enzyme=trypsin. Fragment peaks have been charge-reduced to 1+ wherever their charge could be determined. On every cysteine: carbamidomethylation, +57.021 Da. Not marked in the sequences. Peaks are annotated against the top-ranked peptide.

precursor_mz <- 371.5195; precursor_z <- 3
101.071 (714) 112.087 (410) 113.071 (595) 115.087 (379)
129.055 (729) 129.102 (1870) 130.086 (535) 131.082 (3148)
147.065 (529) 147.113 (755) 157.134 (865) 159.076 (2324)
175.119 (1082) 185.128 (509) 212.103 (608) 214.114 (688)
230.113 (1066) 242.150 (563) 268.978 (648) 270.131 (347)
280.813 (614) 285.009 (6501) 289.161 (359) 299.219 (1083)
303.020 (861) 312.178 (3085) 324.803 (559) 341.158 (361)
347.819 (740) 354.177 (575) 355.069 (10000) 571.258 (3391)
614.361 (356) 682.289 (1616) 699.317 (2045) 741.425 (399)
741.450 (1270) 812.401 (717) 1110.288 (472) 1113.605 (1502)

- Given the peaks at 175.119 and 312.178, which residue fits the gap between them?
  Here the gap is 137.059, a match for histidine (H) with its residue mass of 137.059.

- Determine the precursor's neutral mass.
  Multiplying (m/z − 1.00728) by 3 gives a neutral mass of 1111.537 Da.

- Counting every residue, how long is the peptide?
  Length: 11 residues.

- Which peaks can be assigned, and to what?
  imm Q 101.071, imm R-NH3 112.087, a2+ 131.082, b2+ 159.076, y1+ 175.119, b3-H2O+ 212.103, b3+ 230.113, y2+ 312.178, y6-H2O++ 341.158, y5+ 571.258, y6-NH3+ 682.289, y6+ 699.317, y7+ 812.401

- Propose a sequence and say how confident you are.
  ASAALQGSDHR, high, 99%

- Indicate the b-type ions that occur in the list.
  b2 and b3.